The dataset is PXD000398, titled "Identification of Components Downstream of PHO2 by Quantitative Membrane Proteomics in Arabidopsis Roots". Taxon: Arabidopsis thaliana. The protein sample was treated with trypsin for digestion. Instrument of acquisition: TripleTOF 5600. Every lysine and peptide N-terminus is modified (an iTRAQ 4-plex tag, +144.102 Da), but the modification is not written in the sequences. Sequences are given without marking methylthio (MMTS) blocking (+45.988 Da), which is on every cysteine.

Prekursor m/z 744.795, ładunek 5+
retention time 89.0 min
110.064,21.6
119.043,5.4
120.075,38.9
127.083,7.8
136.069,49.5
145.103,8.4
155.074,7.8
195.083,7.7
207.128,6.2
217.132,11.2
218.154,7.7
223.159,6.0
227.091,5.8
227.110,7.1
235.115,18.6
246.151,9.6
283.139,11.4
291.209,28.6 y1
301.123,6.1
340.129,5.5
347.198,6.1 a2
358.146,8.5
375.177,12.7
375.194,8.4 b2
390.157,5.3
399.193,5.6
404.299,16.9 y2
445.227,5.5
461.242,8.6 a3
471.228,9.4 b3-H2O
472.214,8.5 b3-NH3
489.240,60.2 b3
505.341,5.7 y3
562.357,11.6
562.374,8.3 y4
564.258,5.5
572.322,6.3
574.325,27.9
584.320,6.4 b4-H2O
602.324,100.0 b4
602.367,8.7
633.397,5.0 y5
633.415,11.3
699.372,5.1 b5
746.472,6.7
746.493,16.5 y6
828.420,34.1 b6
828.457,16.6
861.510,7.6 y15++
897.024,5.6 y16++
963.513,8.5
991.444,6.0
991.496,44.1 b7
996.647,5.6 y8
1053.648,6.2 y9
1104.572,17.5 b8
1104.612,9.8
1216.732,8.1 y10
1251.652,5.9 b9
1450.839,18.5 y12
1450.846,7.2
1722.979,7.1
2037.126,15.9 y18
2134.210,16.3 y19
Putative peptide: TENLPEYIFYDGPPFATGLPHYGHILAGTIK, 0.99
Molecular formula: C171[13C]6H259N39[15N]2O47
Intensity explained: 54%
Backbone bonds with an ion: 22 of 30
Neutral mass: 3718.939 Da